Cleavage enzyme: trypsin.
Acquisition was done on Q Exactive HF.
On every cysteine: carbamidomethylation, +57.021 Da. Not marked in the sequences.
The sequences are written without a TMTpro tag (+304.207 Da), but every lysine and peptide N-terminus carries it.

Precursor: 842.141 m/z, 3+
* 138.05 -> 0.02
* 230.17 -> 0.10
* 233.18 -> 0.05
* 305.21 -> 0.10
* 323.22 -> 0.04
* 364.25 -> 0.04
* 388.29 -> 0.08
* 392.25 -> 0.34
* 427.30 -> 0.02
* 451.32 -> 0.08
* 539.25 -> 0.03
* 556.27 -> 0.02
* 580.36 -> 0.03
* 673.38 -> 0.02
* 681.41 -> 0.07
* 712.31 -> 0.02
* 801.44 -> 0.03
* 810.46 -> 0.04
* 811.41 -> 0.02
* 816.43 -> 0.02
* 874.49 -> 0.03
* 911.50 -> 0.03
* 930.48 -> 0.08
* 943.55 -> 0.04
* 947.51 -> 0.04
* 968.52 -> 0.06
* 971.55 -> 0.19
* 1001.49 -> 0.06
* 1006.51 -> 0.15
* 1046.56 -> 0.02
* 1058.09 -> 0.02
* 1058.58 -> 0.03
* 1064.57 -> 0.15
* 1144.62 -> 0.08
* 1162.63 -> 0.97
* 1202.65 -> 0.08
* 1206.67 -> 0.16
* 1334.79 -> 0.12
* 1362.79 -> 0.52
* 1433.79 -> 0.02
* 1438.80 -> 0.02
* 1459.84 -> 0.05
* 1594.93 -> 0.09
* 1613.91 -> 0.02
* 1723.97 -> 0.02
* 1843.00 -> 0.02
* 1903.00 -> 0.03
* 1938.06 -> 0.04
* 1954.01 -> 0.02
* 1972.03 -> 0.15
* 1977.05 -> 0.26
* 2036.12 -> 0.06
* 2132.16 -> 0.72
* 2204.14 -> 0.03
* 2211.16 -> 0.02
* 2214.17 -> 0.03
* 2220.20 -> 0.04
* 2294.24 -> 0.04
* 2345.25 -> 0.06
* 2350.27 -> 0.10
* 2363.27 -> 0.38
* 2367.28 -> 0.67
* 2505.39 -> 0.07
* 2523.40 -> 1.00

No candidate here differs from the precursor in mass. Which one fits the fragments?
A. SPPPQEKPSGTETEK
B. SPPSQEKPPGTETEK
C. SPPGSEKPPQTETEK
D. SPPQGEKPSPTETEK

SPPSQEKPPGTETEK (B). Matched b and y ions stand at 9 for A, 17 for B, 8 for C and 8 for D.

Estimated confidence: 99%
Ions assigned: [(305.21, "whole tag"), (364.25, "a1"), (392.25, "b1"), (451.32, "y1"), (539.25, "int. PPSQE"), (580.36, "y2"), (673.38, "b4"), (681.41, "y3"), (801.44, "b5"), (810.46, "y4"), (874.49, "int. PSQEK"), (911.50, "y5"), (930.48, "b6"), (968.52, "y6"), (971.55, "int. PPSQEK"), (1058.09, "y14-H2O²⁺"), (1058.58, "y14-NH3²⁺"), (1144.62, "y8-H2O"), (1162.63, "y8"), (1334.79, "a7"), (1362.79, "b7"), (1459.84, "b8"), (1594.93, "y9"), (1613.91, "b10"), (1723.97, "y10"), (2036.12, "y13")]